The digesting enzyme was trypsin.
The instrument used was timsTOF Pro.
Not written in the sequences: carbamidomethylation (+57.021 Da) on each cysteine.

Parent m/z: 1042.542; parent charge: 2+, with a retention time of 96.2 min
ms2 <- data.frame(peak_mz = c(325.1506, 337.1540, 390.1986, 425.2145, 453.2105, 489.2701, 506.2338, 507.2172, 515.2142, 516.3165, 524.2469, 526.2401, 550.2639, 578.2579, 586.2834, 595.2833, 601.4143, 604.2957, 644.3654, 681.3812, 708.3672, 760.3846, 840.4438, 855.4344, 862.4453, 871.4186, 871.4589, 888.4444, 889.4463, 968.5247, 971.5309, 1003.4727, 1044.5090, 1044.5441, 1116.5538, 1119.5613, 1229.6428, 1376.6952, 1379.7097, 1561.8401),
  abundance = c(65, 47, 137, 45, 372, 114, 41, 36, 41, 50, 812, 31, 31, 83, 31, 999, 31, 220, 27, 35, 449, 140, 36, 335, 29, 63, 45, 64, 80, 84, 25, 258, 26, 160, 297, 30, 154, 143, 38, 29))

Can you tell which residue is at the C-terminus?
K (lysine).

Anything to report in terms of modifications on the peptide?
Yes, it is modified: cyclisation to pyroglutamate on the N-terminus.

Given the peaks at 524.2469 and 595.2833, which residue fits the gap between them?
The step is 71.0364; alanine (A) has residue mass 71.0371 and matches it.

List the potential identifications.
  (pyro)-QNVQAALFLLDQGVDVNEK (prob. 99%)

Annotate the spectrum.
{"595.2833": "b6", "524.2469": "b5", "708.3672": "b7", "453.2105": "b4", "855.4344": "b8", "1116.5538": "y10", "1003.4727": "y9", "604.2957": "y5", "1229.6428": "y11", "1376.6952": "y12", "760.3846": "y7", "390.1986": "y3", "489.2701": "y4", "968.5247": "b9", "578.2579": "b6-NH3", "325.1506": "b3", "888.4444": "y8", "871.4186": "y8-NH3", "425.2145": "a4", "871.4589": "y16-H2O(2+)", "506.2338": "b5-H2O", "507.2172": "b5-NH3", "550.2639": "y10-NH3(2+)", "586.2834": "y5-H2O"}

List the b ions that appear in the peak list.
b3, b4, b5, b6, b7, b8 and b9.

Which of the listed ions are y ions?
y3, y4, y5, y7, y8, y9, y10, y11 and y12.